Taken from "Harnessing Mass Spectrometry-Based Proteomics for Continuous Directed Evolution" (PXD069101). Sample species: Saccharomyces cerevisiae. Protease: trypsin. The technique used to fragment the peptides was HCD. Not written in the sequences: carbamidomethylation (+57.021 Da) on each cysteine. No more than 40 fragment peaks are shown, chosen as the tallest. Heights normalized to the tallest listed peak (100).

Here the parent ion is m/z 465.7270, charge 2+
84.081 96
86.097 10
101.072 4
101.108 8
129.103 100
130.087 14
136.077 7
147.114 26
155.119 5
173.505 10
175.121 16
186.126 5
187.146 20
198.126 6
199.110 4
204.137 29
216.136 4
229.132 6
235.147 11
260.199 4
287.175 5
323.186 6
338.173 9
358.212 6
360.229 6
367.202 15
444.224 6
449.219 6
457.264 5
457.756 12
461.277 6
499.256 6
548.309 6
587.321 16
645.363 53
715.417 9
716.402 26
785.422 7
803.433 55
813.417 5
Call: GAGAEAGNQR
Reliability: low, 60%
Neutral mass: 929.439 Da
Identified fragments: 101.072: a2, 175.121: y1